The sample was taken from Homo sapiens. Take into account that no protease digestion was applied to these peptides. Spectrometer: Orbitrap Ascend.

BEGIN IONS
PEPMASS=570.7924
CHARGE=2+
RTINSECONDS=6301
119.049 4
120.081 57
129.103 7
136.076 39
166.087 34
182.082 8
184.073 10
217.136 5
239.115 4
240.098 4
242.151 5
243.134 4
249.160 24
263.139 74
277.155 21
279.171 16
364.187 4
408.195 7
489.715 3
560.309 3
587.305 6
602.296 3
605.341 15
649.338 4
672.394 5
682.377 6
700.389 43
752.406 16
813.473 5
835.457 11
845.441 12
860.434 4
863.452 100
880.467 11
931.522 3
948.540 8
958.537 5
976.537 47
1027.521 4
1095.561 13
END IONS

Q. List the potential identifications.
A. YLMIQQTPF
Confidence: 99%
Runners-up: none in contention

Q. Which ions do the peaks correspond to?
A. 120.081 is F immonium, 136.076 is Y immonium, 166.087 is y1, 242.151 is internal IQ, 249.160 is a2, 263.139 is y2, 277.155 is b2, 364.187 is y3, 408.195 is b3, 602.296 is y5-H2O, 649.338 is b5, 860.434 is b7-H2O

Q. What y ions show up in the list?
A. y1, y2 and y3.

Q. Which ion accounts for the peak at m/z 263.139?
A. For m/z 263.139, the assignment is y2: the last 2 residues (PF), charge 1+.

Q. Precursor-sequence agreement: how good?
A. The calculated m/z comes out at 570.7915, for an error of +1.5 ppm.